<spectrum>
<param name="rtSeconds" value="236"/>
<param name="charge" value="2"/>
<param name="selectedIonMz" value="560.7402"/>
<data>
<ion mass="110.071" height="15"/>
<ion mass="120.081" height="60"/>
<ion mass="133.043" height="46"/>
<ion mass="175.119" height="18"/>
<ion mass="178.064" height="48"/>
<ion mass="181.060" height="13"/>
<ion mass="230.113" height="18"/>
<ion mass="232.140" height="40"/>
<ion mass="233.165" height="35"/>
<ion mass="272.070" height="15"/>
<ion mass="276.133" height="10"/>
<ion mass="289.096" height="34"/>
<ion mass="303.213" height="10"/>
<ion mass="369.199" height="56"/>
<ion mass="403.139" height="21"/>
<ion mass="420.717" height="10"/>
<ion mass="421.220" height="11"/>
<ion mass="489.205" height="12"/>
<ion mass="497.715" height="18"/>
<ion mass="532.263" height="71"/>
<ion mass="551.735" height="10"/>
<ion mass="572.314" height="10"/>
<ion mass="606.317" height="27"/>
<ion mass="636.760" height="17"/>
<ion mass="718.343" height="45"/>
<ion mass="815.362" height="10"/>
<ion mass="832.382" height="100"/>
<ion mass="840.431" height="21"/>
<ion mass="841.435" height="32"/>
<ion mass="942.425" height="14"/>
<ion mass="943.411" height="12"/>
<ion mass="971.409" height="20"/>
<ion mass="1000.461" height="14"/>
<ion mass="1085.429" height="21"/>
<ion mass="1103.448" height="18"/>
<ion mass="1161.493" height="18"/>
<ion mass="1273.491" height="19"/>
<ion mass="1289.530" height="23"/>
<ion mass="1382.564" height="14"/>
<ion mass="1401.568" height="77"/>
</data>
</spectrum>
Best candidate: C(+57.02)QNWYHGR 0.99
Mods: carbamidomethylation on C1
Bonds covered: 6 of 7
Residues the ladder does not order: C1-Q2
Fragment assignments: 175.119 = y_1, 232.140 = y_2, 369.199 = y_3, 532.263 = y_4, 718.343 = y_5, 832.382 = y_6, 289.096 = b_2, 403.139 = b_3, 815.362 = y_6-NH3, 943.411 = y_7-NH3, 272.070 = b_2-NH3, 133.043 = a_1, 551.735 = p-H2O^2, 110.071 = imm(H)

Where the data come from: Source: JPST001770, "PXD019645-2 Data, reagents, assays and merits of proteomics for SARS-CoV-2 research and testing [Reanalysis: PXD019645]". The study provides deep-scale proteomes of cell lines used in SARS-CoV-2 research (Calu-3, Caco-2, ACE2-transfected A549 and Vero E6) and follows proteome changes in Vero E6 cells on viral infection. It also builds spectral libraries for DIA and PRM assays of SARS-CoV-2 proteins. The peptides come from proteins digested with trypsin. For these measurements the instrument was Orbitrap Fusion Lumos.